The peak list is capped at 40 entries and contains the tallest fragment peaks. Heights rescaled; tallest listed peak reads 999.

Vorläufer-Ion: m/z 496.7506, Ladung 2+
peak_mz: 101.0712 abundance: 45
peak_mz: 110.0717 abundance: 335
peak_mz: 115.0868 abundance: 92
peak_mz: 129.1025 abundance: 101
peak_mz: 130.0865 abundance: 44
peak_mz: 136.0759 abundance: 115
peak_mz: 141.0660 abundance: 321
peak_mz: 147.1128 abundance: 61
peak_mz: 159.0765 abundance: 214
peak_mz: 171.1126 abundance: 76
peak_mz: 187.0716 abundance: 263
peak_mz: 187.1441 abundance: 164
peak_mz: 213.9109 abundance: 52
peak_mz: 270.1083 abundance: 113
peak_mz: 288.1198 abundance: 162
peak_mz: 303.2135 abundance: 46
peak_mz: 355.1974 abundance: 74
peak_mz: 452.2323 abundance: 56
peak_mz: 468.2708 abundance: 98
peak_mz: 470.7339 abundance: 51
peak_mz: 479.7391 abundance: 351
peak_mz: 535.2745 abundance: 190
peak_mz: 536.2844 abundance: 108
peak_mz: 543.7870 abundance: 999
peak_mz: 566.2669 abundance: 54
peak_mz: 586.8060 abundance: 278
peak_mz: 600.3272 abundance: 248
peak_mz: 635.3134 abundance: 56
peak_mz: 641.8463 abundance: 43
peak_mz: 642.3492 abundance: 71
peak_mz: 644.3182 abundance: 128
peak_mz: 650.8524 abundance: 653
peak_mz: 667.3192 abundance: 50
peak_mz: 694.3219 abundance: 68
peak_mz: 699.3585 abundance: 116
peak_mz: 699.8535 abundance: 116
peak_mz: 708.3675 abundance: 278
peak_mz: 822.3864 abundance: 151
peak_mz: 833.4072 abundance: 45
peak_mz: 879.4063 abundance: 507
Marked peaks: 566.2669 [y4], 694.3219 [y5 +Q], 822.3864 [y7 +GA], 879.4063 [y8 +G], 171.1126 [b2 +IG], 101.0712 [immonium Q], 136.0759 [immonium Y]
First choice: IGGAQNRNY (90%)
Modifications: none; Calculated mass: 991.4835 Da; Precursor mass error: +3.1 ppm; Matched intensity: 15%; Backbone bonds with an ion: 4 of 8; Peptide ends: one end was not made by the enzyme

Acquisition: The specimen is from Mus musculus. Recorded for this sample: strain: C57BL/10J; extract: SDS lysate, MED FASP LysC and trypsin digest. Digested with trypsin. The mass spectrometer used was Q Exactive HF, with HCD as the fragmentation method.